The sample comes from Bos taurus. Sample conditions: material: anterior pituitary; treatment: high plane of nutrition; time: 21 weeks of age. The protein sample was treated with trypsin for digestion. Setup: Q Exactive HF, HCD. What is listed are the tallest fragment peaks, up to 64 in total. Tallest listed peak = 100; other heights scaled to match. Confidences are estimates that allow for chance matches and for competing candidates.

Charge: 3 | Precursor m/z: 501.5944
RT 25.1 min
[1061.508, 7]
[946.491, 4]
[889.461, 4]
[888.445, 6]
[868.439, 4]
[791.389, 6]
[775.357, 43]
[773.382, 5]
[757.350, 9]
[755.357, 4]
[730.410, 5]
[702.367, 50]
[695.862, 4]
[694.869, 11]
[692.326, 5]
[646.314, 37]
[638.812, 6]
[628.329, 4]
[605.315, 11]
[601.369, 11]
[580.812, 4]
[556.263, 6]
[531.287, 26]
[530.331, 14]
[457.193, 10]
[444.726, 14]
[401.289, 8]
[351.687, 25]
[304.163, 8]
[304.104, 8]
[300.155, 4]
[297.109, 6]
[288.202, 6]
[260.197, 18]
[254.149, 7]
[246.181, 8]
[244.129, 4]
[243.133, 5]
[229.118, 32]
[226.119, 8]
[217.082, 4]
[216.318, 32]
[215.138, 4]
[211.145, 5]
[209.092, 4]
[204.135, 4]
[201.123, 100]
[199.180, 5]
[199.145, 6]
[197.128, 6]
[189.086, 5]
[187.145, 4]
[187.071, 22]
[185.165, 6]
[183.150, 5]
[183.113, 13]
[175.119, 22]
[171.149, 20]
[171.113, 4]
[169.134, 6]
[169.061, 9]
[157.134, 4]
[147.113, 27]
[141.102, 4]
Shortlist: {"VVDKDSEEAEIIR": "confident, 99%"}
Modifications: none; Formula: C63H107N17O25; Monoisotopic mass: 1501.7624 Da; Matched intensity: 14%; Source protein: Poly [ADP-ribose] polymerase 1 (PARP1, P18493); Location: 805-817; Measured neutral mass: 1501.761 Da; Stretches of unproven order: D3-K4, S6-E7
What each peak is:
- 175.119: y(1)
- 288.202: y(2)
- 401.289: y(3)
- 530.331: y(4)
- 601.369: y(5)
- 730.410: y(6)
- 946.491: y(8)
- 1061.508: y(9)
- 199.145: b(2)
- 755.357: b(7)-H2O
- 171.149: a(2)
Apparently also in the isolation window: DLEDGGLER (2+, m/z 502.24): b(2) 229.118, y(2) 304.163, y(5) 531.287, y(6) 646.314, y(7) 775.357, y(8) 888.445